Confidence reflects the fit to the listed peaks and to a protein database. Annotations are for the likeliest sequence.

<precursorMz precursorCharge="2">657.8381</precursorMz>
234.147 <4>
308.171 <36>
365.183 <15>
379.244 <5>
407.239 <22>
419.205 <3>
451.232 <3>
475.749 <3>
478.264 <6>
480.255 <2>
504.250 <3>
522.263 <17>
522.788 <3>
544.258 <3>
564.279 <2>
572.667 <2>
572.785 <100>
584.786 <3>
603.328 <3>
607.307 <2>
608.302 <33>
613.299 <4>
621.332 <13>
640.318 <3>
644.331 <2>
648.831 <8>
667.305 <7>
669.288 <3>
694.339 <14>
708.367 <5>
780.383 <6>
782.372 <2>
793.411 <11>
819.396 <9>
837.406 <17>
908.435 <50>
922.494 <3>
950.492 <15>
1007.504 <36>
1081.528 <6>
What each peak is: 234.147: y2, 308.171: b3, 365.183: y3, 379.244: a4, 407.239: b4, 419.205: b8(2+), 475.749: b9(2+), 478.264: y4, 504.250: y9(2+), 522.263: b5, 564.279: y10-NH3(2+), 572.785: y10(2+), 584.786: b11(2+), 603.328: b6-H2O, 607.307: y5, 608.302: y11(2+), 621.332: b6, 648.831: prec-H2O(2+), 694.339: y6, 708.367: b7, 793.411: y7, 819.396: b8-H2O, 837.406: b8, 908.435: y8, 922.494: a9, 950.492: b9, 1007.504: y9, 1081.528: b10
Proposed sequence: VAHVDVSEIMSK
Confidence in the match: almost certain, 99%
Modified residues: none | Formula: C56H95N15O19S | Precursor mass error: -2.5 ppm | Explained intensity: 92% | Precursor neutral mass: 1313.662 Da | Order not fixed by the main ion series: none

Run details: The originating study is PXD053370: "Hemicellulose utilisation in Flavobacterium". Sample source (organism): Flavobacterium sp. F52. Whole-cell proteomics of Flavobacterium strains grown on xyloglucan versus glucose as sole carbon source to identify the machinery for xyloglucan utilisation. Triplicate cultures were compared by label-free quantification, revealing an induced polysaccharide utilisation locus (XyGUL). The sample: material: whole cells; medium: minimal A medium with glucose. The protein sample was treated with trypsin for digestion. These spectra were measured on Orbitrap Fusion.